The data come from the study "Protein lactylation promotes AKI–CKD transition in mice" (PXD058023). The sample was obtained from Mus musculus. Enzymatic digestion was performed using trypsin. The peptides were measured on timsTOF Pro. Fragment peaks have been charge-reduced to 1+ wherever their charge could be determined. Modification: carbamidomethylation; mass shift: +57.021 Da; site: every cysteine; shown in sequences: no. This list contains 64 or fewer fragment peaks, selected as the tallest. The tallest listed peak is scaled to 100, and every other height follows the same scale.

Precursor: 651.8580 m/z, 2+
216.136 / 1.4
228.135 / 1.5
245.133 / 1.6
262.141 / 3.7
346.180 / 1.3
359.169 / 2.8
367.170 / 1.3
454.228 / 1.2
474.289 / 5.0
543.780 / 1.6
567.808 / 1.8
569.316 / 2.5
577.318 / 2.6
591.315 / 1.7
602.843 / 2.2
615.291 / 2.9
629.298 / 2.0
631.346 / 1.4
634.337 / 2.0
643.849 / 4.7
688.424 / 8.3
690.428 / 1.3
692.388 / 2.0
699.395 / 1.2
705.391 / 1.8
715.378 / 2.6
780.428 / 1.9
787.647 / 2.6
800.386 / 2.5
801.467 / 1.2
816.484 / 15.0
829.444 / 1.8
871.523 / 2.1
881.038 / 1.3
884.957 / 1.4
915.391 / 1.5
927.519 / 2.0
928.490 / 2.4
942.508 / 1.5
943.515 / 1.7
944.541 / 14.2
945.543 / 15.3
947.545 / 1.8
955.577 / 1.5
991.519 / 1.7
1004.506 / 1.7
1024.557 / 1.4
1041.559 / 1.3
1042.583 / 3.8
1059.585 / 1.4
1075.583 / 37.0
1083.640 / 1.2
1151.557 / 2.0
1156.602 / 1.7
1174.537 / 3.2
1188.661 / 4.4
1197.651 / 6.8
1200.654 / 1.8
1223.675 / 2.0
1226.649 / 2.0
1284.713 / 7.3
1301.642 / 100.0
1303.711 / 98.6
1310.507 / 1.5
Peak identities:
y8 1075.58
y7 M+1 945.54
y6 816.48
y7 944.54
y5 688.42
y4 474.29
y9 1188.66
y2 262.14
b5 615.29
y7-NH3 927.52
b7 M+1 943.52
b9 1156.60
b2 228.14
b7 942.51
b8-NH3 1024.56
Peptide candidates:
  NLMQQK[hydroxyisobutyryl]LVDK, probability 90%
Modified residues: hydroxyisobutyrylation on K6; Elemental formula: C56H99N15O18S; Monoisotopic mass: 1301.7013 Da; Bond coverage: 9 of 9; Neutral mass: 1301.701 Da; Order not shown by the fragments: none